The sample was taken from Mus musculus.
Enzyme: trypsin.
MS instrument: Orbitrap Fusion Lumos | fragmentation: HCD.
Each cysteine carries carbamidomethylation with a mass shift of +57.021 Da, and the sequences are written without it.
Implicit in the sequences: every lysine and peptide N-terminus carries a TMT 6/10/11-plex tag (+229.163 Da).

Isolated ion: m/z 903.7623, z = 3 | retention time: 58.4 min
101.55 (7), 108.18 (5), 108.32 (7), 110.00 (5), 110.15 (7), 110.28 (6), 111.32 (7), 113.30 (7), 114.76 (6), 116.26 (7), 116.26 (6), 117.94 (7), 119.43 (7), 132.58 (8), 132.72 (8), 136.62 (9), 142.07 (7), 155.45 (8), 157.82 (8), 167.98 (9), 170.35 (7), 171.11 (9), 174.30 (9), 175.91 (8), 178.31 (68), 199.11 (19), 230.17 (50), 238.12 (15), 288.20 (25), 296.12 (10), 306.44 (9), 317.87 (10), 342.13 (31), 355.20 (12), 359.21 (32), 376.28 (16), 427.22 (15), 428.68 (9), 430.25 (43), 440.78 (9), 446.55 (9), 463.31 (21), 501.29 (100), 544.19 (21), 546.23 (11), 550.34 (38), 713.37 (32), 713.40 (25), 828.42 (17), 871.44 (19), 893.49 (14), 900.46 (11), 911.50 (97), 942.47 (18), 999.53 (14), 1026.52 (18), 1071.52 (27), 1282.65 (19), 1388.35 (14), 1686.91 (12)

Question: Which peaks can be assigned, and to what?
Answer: 376.28 = y1 | 463.31 = y2 | 550.34 = y3 | 713.40 = y4 | 911.50 = y6 | 1026.52 = y7 | 359.21 = b1 | 430.25 = b2 | 501.29 = b3 | 713.37 = b5 | 871.44 = b7 | 942.47 = b8 | 1071.52 = b9 | 893.49 = y6-H2O | 171.11 = internal PT-CO | 199.11 = internal PT | 342.13 = internal PED | 544.19 = internal PEDSD | 230.17 = tag ion

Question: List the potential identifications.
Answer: EAAPDTGAEPSPEDSDPTYSSK
How sure: 0.99